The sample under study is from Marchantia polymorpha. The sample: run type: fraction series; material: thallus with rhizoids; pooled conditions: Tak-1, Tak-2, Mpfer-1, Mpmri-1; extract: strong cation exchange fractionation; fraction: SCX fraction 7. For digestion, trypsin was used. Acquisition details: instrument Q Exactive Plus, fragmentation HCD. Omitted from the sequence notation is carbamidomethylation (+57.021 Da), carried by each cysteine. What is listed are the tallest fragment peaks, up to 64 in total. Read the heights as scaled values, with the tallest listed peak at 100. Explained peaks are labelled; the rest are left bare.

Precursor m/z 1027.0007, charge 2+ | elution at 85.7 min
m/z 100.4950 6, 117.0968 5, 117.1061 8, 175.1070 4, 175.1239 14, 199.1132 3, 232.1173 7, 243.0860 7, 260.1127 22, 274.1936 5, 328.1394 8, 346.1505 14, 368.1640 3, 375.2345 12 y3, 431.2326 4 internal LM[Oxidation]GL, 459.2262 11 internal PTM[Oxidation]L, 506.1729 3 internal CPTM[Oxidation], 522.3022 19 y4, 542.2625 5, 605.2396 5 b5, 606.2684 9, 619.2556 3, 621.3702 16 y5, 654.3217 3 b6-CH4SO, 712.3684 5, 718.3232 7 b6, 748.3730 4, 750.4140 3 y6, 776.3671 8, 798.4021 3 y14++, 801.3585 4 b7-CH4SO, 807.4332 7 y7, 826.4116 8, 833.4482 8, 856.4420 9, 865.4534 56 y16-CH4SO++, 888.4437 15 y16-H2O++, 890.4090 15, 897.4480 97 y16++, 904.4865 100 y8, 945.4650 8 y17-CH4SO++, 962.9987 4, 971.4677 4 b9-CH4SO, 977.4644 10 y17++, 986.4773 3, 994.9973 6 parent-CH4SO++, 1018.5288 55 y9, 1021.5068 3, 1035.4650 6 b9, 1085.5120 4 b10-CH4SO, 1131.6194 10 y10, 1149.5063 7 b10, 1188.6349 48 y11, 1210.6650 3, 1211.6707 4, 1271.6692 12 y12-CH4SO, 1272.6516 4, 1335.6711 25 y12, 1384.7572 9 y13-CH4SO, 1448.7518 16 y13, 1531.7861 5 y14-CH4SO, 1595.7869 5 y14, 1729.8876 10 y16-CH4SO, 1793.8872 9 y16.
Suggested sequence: VCPTM[Oxidation]LM[Oxidation]GLNPGEVFTVR (almost certain)
PTMs: oxidation on M5 and oxidation on M7; Precursor mass error: +1.3 ppm; Intensity explained: 76%; Source protein: carbonic anhydrase (AXG93_1865s1160, A0A176WG83); Protein positions: 189-206